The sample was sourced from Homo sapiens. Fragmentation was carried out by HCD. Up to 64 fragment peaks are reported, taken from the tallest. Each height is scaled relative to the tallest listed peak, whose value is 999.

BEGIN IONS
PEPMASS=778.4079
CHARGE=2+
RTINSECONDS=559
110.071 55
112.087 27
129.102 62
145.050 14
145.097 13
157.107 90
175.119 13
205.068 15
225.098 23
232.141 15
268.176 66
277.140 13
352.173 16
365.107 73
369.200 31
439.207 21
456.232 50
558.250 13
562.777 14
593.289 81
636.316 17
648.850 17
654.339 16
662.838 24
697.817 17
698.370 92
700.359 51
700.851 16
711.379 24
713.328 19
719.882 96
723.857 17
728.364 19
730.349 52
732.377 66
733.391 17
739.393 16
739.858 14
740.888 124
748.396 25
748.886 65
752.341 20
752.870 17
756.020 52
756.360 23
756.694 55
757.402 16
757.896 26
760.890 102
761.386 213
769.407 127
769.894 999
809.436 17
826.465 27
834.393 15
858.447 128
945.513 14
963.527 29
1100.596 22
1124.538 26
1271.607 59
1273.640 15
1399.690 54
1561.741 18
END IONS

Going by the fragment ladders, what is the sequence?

Precursor neutral mass is 1554.801 Da (m/z 778.4079, charge state 2+).

y fragments, read from the C-terminus, starting with one water and one proton (19.018):
y2 232.141: +213.123 = a gap, perhaps G + R, or N + V
y3 369.200: +137.059 = H
y4 456.232: +87.032 = S
y5 593.289: +137.057 = H
y6 730.349: +137.060 = H
y7 858.447: +128.098 = K
y9 1124.538: +266.091 = a gap, perhaps E + H
y10 1271.607: +147.069 = F
y11 1399.690: +128.083 = K
Spacing between the final y ion and MH+: 156.12 = R

The b series is read from the N-terminus and starts from a proton (1.007):
b? 698.370: +697.363 = a gap of unknown composition
b? 826.465: +128.095 = K
b? 963.527: +137.062 = H
b? 1100.596: +137.069 = H

The steps fix RKF[266.091 Da]KHHSH[213.123 Da], where a mass stands for residues that they leave open.

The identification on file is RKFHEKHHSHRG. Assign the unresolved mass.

266.091 Da is HE, whose residues add up to 266.102.
213.123 Da is RG, whose residues add up to 213.123.
Total: 1554.803 Da calculated, 1554.801 Da from the precursor.

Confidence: confident
Peak annotations:
- immonium H, 110.071
- immonium R-NH3, 112.087
- internal HS, 225.098
- y(2), 232.141
- b(2)-NH3, 268.176
- y(3)-NH3, 352.173
- y(3), 369.200
- y(4)-NH3, 439.207
- y(4), 456.232
- y(9)++, 562.777
- y(5), 593.289
- y(10)++, 636.316
- b(10)-NH3++, 654.339
- b(10)++, 662.838
- b(5), 698.370
- y(11)++, 700.359
- y(6)-NH3, 713.328
- y(6), 730.349
- b(11)-NH3++, 732.377
- b(11)++, 740.888
- p-H2O++, 769.407
- p-NH3++, 769.894
- b(6)-NH3, 809.436
- b(6), 826.465
- y(7), 858.447
- b(7)-H2O, 945.513
- b(7), 963.527
- b(8), 1100.596
- y(9), 1124.538
- y(10), 1271.607
- y(11), 1399.690